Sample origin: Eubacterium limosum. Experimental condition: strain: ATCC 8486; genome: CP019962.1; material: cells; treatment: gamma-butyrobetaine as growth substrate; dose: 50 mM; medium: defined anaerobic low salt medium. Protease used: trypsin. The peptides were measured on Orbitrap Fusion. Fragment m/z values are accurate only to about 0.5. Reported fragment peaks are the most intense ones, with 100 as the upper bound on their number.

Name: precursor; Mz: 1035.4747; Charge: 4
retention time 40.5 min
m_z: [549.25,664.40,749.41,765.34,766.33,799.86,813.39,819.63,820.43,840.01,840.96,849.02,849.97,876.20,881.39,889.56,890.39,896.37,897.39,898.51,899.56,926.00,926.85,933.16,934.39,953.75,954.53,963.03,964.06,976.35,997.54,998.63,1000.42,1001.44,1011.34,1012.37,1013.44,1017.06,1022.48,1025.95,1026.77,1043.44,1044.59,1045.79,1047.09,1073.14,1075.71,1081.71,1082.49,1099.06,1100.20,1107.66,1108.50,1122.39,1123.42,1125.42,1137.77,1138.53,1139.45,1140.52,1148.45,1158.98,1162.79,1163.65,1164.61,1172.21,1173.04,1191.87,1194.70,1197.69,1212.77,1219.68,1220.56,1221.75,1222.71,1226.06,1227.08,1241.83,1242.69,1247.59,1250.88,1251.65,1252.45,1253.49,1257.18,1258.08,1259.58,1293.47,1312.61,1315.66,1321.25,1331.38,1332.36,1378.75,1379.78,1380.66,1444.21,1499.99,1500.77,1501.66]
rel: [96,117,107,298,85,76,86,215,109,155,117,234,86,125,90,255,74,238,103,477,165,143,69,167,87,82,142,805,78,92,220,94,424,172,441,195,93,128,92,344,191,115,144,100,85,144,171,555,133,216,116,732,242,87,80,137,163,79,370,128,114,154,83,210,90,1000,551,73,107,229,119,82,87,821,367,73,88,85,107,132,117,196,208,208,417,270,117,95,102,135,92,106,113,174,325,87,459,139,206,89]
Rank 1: IKDGAQDTFGDAYDQAVEYGENLKEQLQDMTDSVTDK isolated at M+1
How sure: good
Modifications: none
Share of listed intensity explained: 50%
Bond coverage: 20 of 36
Precursor neutral mass: 4137.870 Da (M+1 peak)
Order taken from the database: I1-F9, G10-D11, E21-N22, L23-E25, S33-K37
Peak labels: y5 549.25, y6 664.40, b14^2 749.41, y7 765.34, y7 iso1 766.33, b15^2 813.39, b16^2 849.02, y8 896.37, y8 iso1 897.39, b17^2 898.51, b18^2 or b26^3 963.03, b9 976.35, b27^3 1000.42, y9 1011.34, y9 iso1 1012.37, y18^2 1025.95, b19^2 1044.59, b20^2 1073.14, b29^3 1081.71, y19^2 1107.66, b21^2 or y30^3 1137.77, y10 1139.45, y10 iso1 1140.52, b11 1148.45, y20^2 1172.21, b22^2 1194.70, b12 1219.68, y21^2 1221.75, y11 1252.45, y22^2 1257.18, y23^2 1321.25, y24^2 1378.75, b25^2 1379.78